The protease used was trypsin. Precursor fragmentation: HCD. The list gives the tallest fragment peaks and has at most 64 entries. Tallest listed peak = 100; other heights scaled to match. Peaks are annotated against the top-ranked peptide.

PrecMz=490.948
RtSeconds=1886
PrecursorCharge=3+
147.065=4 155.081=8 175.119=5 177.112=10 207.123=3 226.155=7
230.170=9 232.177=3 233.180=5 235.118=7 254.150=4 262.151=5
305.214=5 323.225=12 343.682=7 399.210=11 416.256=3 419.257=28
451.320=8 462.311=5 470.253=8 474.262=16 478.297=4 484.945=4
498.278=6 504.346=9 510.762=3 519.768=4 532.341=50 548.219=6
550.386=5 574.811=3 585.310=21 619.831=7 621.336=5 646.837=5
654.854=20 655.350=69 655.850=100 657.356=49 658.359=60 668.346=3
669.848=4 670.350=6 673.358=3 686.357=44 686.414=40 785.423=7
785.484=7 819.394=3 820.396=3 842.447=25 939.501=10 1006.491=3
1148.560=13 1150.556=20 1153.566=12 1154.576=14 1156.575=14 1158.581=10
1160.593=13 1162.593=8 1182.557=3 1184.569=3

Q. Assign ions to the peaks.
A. 175.12 y1 +R, 262.15 y2 +S, 399.21 y3 +H, 498.28 y4 +V, 585.31 y5 +S, 686.36 y6 +T, 343.68 y6^2+, 785.42 y7 +V, 842.45 y8 +G, 939.50 y9 +P, 470.25 y9^2+, 419.26 b1 +(+304.21)-N, 532.34 b2 +L, 686.41 b4 +PG, 785.48 b5 +V, 668.35 y6-H2O, 504.35 a2, 484.95 parent-H2O^3+, 254.15 PGV internal, 305.21 cleaved tag

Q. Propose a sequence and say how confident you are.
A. (+304.21)-NLPGVTSVHSR
Confidence in the match: confident, 99%

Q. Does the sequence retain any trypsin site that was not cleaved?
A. Missed sites: 0.